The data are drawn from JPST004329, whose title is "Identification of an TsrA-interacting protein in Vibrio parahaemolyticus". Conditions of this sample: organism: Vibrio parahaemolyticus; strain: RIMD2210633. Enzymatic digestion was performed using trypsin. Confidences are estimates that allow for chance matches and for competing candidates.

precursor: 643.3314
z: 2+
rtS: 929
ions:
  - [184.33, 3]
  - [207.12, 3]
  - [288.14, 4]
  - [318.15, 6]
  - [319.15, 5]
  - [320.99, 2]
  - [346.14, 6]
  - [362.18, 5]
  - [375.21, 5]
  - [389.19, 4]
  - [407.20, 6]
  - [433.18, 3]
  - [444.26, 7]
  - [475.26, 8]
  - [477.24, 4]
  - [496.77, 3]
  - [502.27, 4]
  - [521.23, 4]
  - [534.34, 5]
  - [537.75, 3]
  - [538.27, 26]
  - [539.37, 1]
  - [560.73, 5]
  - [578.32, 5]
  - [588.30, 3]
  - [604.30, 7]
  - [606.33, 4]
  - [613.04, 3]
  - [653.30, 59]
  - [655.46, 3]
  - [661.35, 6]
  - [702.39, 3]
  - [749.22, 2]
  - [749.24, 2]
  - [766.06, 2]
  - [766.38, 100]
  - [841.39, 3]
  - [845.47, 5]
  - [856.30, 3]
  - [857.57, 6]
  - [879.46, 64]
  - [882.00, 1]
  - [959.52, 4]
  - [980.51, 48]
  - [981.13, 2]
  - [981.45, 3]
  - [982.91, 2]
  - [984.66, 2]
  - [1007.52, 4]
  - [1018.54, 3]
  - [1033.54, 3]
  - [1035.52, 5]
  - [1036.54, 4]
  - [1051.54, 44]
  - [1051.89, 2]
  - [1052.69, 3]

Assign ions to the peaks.
375.21 -> y3, 538.27 -> y4, 653.30 -> y5, 766.38 -> y6, 879.46 -> y7, 980.51 -> y8, 1051.54 -> y9, 407.20 -> b4, 521.23 -> y4-NH3, 1033.54 -> y9-H2O, 288.14 -> b3-H2O, 389.19 -> b4-H2O, 502.27 -> b5-H2O

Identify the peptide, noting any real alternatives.
AYATILDYAER [0.99]

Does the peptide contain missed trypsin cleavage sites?
It has none.

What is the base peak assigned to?
The ion at m/z 766.38 is y6, corresponding to the last 6 residues (LDYAER), charge 1+.

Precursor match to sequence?
The theoretical value, m/z 643.3248, yields a relative error of +10.3 ppm.